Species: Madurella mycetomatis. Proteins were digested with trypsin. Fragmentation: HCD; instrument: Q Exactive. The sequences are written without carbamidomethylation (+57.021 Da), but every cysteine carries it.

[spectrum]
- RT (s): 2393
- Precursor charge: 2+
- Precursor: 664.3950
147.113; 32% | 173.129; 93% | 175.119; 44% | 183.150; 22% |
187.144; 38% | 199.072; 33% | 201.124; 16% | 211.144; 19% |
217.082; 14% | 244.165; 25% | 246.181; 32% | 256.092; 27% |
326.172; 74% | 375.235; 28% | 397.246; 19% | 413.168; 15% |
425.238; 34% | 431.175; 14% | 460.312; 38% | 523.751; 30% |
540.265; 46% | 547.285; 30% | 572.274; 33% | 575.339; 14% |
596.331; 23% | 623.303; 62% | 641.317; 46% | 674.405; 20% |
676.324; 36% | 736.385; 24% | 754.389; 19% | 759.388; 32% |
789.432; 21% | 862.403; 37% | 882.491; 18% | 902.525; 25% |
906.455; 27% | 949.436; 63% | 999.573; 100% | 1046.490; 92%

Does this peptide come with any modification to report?
The answer is no.

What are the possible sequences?
SIKPLDVDTIVK 0.99

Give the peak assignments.
999.573 y9, 173.129 a2, 326.172 int PLD, 540.265 int PLDVD, 641.317 int PLDVDT, 460.312 y4, 425.238 int PLDV, 147.113 y1, 246.181 y2, 902.525 y8, 789.432 y7, 674.405 y6, 201.124 b2, 431.175 int DVDT, 575.339 y5

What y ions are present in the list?
y1, y2, y4, y5, y6, y7, y8 and y9.

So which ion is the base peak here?
m/z 999.573 corresponds to y9, i.e. the last 9 residues (PLDVDTIVK), charge 1+.

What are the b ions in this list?
b2.

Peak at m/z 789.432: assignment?
The ion y7 accounts for m/z 789.432: the last 7 residues (DVDTIVK), charge 1+.